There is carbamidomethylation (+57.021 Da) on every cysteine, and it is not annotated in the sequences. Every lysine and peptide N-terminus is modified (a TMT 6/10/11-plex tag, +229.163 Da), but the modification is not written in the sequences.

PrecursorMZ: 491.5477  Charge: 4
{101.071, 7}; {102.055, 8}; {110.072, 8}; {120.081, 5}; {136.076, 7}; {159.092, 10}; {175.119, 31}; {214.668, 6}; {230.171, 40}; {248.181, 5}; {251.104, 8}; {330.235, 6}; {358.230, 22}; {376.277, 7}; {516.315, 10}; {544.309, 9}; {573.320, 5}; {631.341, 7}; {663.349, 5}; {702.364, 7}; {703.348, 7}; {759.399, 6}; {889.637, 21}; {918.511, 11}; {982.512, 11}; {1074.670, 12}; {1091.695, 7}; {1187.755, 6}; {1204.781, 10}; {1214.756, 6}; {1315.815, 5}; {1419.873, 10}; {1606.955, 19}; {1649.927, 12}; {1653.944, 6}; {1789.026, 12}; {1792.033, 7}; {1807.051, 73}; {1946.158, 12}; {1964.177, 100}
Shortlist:
1) QWSQLSDKKR (confident, 99%)
Chemical formula: C79[13C]12H150N21[15N]3O23
Monoisotopic mass: 1962.1619 Da
Share of listed intensity explained: 39%
Bonds covered: 7 of 9
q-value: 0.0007
Taxon: Homo sapiens
Fragment matches:
Imm-Q 101.071
Imm-W 159.092
y1 175.119
cleaved tag 230.171
a1 330.235
b1 358.230
a2 516.315
b2 544.309
b3 631.341
b4 759.399
y3 889.637
y5-NH3 1074.670
y5 1091.695
y6-NH3 1187.755
y6 1204.781
y7-NH3 1315.815
y8 1419.873

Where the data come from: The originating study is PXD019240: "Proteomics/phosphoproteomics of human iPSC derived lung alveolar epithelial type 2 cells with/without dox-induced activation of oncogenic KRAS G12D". The biological material was derived from Homo sapiens. The sample: strain: iPSC line with NKX2-1 GFP and SFTPC tdTomato reporters; material: iPSC-derived alveolar epithelial type 2 cells; genotype: doxycycline-inducible KRAS G12D in AAVS1; extract: whole proteome; tmt mix: doxycycline vs vehicle. Cleaved with trypsin. Spectra were acquired on Q Exactive HF-X. Where isotope peaks gave a fragment's charge, it was converted to its singly charged m/z.